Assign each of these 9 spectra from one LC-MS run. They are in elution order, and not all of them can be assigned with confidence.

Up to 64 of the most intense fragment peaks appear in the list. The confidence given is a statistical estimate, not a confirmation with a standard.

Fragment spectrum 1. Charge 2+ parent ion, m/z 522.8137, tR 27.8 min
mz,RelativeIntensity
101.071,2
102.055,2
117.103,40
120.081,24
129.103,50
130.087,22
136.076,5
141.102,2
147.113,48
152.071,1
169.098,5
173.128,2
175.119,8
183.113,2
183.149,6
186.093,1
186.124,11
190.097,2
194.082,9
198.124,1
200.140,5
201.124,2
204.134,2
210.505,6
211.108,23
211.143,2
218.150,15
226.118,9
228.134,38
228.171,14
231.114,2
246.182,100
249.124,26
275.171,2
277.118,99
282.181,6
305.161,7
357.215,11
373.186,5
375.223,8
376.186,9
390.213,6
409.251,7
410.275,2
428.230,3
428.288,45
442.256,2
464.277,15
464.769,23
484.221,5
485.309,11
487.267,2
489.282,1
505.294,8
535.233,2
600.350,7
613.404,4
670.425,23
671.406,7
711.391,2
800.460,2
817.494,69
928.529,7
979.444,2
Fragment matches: y1 at 147.113, y2 at 218.150, y4 at 428.288, y5 at 613.404, y6 at 670.425, y7 at 817.494, y7 2+ at 409.251, b2 at 228.134, y1-H2O at 129.103, y1-NH3 at 130.087, y2-NH3 at 201.124, y4-H2O at 410.275, y7-NH3 at 800.460, y8-NH3 at 928.529, y8-NH3 2+ at 464.769, b2-NH3 at 211.108, a2 at 200.140, internal-PI-CO at 183.149, internal-PI at 211.143, internal-PIA at 282.181, internal-FGK(+57.02) at 390.213, internal-FGK(+57.02)P at 487.267, immonium Q at 101.071, immonium F at 120.081
Best candidate: VQFGK(+57.02)PIAK
Confidence: leaning, 75%
Next best: n/a

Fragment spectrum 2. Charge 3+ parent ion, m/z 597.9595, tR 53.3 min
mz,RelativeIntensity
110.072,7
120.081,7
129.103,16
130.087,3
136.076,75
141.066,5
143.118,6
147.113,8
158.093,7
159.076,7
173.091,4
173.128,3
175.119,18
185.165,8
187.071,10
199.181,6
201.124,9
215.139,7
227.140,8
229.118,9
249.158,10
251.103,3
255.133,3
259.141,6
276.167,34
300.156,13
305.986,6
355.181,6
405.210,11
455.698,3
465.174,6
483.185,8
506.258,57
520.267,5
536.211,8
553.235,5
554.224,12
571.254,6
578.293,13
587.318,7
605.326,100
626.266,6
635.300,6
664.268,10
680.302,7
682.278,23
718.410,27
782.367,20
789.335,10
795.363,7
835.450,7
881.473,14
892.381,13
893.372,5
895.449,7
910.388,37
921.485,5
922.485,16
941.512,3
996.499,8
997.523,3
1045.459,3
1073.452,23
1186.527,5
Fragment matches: y1 at 175.119, y2 at 276.167, y3 at 405.210, y4 at 506.258, y5 at 605.326, y6 at 718.410, y7 at 881.473, y8 at 996.499, b4 at 483.185, b5 at 554.224, b6 at 682.278, b7 at 795.363, b8 at 910.388, b8 2+ at 455.698, b9 at 1073.452, b10 at 1186.527, y1-NH3 at 158.093, y2-NH3 at 259.141, y5-H2O at 587.318, b4-H2O at 465.174, b5-H2O at 536.211, b6-H2O at 664.268, b8-H2O at 892.381, b8-NH3 at 893.372, a9 at 1045.459, internal-DA-CO at 159.076, internal-VT-CO at 173.128, internal-DA at 187.071, internal-VT at 201.124, internal-LD at 229.118, immonium H at 110.072, immonium Y at 136.076
Best candidate: ETHDAQLDYIVTETR as its M+1 isotope
Confidence: confident, 99%
Next best: n/a

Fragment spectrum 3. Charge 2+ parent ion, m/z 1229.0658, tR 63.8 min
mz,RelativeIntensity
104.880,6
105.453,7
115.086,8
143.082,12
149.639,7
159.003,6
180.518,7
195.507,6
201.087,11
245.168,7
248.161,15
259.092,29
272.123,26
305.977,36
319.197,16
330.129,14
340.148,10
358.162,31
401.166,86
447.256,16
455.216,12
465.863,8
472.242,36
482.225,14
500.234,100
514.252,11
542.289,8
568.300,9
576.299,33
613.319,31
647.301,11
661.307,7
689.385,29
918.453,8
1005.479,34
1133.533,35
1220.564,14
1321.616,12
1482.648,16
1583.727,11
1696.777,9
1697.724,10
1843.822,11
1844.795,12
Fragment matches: y2 at 248.161, y3 at 319.197, y4 at 447.256, y5 at 576.299, y6 at 689.385, y8 at 918.453, y9 at 1005.479, y11 at 1133.533, y12 at 1220.564, y13 at 1321.616, y16 at 1697.724, y17 at 1844.795, b2 at 143.082, b3 at 272.123, b4 at 401.166, b5 at 500.234, b6 at 613.319, b5-H2O at 482.225, a2 at 115.086, a5 at 472.242, internal-AE at 201.087, internal-EE at 259.092, internal-AEE at 330.129, internal-EEV-H2O at 340.148, internal-EEV at 358.162
Best candidate: AAEEVIFN(+0.98)TC(+57.02)TSGASNDIEQATK
Confidence: leaning, 65%
Next best: AAEEVIFNTC(+57.02)TSGASNDIEQATK as its M+1 isotope, doubtful, 25%

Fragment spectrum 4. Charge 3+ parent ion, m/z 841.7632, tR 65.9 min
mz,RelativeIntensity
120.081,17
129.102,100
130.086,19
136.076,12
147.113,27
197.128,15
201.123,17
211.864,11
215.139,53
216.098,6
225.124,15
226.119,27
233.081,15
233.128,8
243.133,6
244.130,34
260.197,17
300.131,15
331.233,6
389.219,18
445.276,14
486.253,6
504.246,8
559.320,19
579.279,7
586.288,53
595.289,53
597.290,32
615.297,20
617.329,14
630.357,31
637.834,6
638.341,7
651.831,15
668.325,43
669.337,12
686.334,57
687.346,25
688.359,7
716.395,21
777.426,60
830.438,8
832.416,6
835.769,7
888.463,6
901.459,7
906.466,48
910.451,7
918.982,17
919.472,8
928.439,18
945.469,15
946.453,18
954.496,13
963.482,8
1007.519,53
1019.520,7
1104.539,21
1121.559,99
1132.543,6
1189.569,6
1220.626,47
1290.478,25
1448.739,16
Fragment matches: y1 at 147.113, y2 at 260.197, y3 at 331.233, y4 at 445.276, y5 at 559.320, y6 at 630.357, y7 at 777.426, y7 2+ at 389.219, y8 at 906.466, y9 at 1007.519, y10 at 1121.559, y11 at 1220.626, y13 at 1448.739, y16 2+ at 918.982, y17 2+ at 954.496, b2 at 243.133, b4 at 486.253, b5 at 615.297, b6 at 686.334, b8 at 946.453, b10 at 1189.569, b10 2+ at 595.289, b11 2+ at 651.831, y1-H2O at 129.102, y1-NH3 at 130.086, y8-H2O at 888.463, y10-NH3 at 1104.539, b2-H2O at 225.124, b5-H2O at 597.290, b6-H2O at 668.325, b8-H2O at 928.439, b10-H2O 2+ at 586.288, a2 at 215.139, internal-NT at 216.098, internal-DK at 244.130, internal-ANN at 300.131, internal-PYKD at 504.246, internal-PYKDI at 617.329, internal-PYKDIV at 716.395, immonium F at 120.081, immonium Y at 136.076
Best candidate: ELDKEAPYKDIVNTEFANNAIK as its M+1 isotope
Confidence: confident, 99%
Next best: n/a

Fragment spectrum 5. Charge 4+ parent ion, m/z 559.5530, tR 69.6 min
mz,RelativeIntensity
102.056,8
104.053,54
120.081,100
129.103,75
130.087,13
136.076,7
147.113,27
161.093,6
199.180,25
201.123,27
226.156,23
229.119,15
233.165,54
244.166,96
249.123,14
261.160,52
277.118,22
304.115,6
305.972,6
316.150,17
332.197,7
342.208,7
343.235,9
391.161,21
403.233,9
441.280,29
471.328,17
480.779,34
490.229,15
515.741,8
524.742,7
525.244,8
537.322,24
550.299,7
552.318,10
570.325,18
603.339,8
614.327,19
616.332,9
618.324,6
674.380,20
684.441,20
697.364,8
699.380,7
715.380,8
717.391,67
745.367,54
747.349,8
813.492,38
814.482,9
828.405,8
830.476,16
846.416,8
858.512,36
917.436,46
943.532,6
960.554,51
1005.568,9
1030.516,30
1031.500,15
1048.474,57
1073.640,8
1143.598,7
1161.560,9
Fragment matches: y1 at 147.113, y2 at 244.166, y3 at 343.235, y4 at 471.328, y6 at 684.441, y7 at 813.492, y8 at 960.554, y8 2+ at 480.779, y9 at 1073.640, y9 2+ at 537.322, b7 at 745.367, b8 at 846.416, b10 at 1048.474, b10 2+ at 524.742, b11 at 1161.560, y1-H2O at 129.103, y1-NH3 at 130.087, y2-H2O at 226.156, y8-NH3 at 943.532, b8-H2O at 828.405, b10-H2O 2+ at 515.741, internal-DL-CO at 201.123, internal-DL at 229.119, internal-IF-CO at 233.165, internal-FE-CO at 249.123, internal-IF at 261.160, internal-FE at 277.118, internal-TSD at 304.115, internal-SDL at 316.150, internal-FEN at 391.161, internal-NVKV at 441.280, internal-FENV at 490.229, immonium E at 102.056, immonium M at 104.053, immonium F at 120.081, b10 2+ 13C at 525.244
Best candidate: MGIRGTETSDLIFENVKVPK as its M+1 isotope
Confidence: confident, 99%
Next best: n/a

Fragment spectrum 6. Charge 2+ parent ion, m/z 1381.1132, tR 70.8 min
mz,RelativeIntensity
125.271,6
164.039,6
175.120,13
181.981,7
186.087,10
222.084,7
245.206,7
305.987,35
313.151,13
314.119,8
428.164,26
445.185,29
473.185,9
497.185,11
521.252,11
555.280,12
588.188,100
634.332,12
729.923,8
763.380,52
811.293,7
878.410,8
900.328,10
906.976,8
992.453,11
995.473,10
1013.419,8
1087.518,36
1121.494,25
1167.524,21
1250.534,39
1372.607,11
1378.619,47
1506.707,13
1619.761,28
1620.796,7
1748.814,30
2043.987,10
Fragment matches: y1 at 175.120, y4 at 521.252, y5 at 634.332, y6 at 763.380, y7 at 878.410, y8 at 992.453, y9 at 1121.494, y10 at 1250.534, y11 at 1378.619, y12 at 1506.707, y13 at 1619.761, y14 at 1748.814, y17 2+ at 995.473, y19 2+ at 1087.518, y20 2+ at 1167.524, b3 at 314.119, b4 at 428.164, b5 at 588.188, b9 at 900.328, b10 at 1013.419, b8-H2O at 811.293, precursor-NH3 2+ at 1372.607, internal-AN at 186.087, internal-PSGA at 313.151, internal-VANC(+57.02) at 445.185, internal-PSGAIE at 555.280
Best candidate: C(+39.99)VANC(+57.02)PSGAIELQKEENDELC(+57.02)SVR
Confidence: leaning, 70%
Next best: n/a

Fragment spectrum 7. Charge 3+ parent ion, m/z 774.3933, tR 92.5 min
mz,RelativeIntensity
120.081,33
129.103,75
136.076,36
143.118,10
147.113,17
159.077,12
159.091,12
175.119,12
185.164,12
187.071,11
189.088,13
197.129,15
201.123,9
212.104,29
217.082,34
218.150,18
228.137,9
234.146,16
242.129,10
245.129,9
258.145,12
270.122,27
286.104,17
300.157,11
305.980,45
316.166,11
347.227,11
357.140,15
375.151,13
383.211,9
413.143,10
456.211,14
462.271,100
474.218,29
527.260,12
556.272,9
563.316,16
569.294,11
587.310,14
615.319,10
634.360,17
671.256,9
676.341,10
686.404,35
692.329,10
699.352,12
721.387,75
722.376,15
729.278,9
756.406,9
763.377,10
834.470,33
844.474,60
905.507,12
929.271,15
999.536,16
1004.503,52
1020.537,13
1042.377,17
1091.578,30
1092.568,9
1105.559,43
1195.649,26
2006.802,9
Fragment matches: y1 at 147.113, y2 at 218.150, y4 at 462.271, y5 at 563.316, y6 at 634.360, y7 at 721.387, y8 at 834.470, y9 at 905.507, y10 at 1020.537, y11 at 1091.578, b2 at 217.082, b4 at 375.151, b5 at 474.218, b6 at 587.310, y1-H2O at 129.103, y2-NH3 at 201.123, b3-H2O at 286.104, b4-H2O at 357.140, b5-H2O at 456.211, b6-H2O at 569.294, a2 at 189.088, internal-SAV at 258.145, internal-IAD at 300.157, internal-PFA at 316.166, immonium F at 120.081
Best candidate: SESAVLVNDNSIADALSATPFAK as its M+1 isotope
Confidence: fairly confident, 90%
Next best: n/a

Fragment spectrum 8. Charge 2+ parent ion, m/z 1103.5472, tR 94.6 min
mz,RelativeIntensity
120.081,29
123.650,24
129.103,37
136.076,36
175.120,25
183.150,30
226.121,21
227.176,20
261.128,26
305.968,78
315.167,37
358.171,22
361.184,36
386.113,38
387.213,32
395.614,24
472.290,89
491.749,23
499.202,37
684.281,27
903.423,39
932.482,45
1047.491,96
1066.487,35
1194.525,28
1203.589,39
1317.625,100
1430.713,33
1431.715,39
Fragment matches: y1 at 175.120, y3 at 361.184, y9 at 1047.491, y11 at 1203.589, b3 at 315.167
Best candidate: NTVIM(+15.99)SLLN(+0.98)GVDSEEIIGER
Confidence: tentative, 50%
Next best: NTVIM(+15.99)SLLNGVDSEEIIGER as its M+1 isotope, doubtful, 25%; N(+0.98)TVIM(+15.99)SLLNGVDSEEIIGER, doubtful, 15%

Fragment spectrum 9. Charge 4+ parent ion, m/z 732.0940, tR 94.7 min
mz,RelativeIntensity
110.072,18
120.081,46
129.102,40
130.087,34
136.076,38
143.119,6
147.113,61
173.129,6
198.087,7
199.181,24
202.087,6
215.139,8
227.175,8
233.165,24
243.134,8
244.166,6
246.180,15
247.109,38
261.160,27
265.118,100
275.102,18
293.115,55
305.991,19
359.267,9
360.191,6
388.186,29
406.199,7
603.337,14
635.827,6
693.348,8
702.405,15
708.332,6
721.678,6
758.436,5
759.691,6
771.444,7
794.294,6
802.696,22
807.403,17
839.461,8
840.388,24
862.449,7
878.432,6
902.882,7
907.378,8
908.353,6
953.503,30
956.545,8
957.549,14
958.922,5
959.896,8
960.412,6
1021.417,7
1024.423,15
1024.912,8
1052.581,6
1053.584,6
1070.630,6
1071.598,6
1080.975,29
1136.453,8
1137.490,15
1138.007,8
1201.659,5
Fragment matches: y1 at 147.113, y2 at 246.180, y3 at 359.267, y5 at 603.337, y6 at 702.405, y7 at 839.461, y8 at 953.503, y9 at 1052.581, y11 2+ at 635.827, y12 2+ at 693.348, y14 2+ at 807.403, y19 3+ at 759.691, y20 3+ at 802.696, y21 3+ at 840.388, b2 at 293.115, b3 at 406.199, y1-H2O at 129.102, y1-NH3 at 130.087, b2-H2O at 275.102, b3-H2O at 388.186, a2 at 265.118, internal-IL-CO at 199.181, internal-LE-CO at 215.139, internal-IL at 227.175, internal-LE at 243.134, immonium H at 110.072, immonium Y at 136.076, y9 13C at 1053.584
Best candidate: EYILEDDRYNN(+0.98)IDSMVNHVEDLVK as its M+1 isotope
Confidence: leaning, 75%
Next best: EYILEDDRYN(+0.98)NIDSMVNHVEDLVK as its M+1 isotope, doubtful, 10%

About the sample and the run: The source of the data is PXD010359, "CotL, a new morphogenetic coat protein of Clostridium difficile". Sample: Clostridioides difficile 630. The sample: strain: 630; material: spores; extract: total spore proteins, urea 8 M. Enzyme used for proteolysis: trypsin. MS instrument: Q Exactive HF | fragmentation: HCD.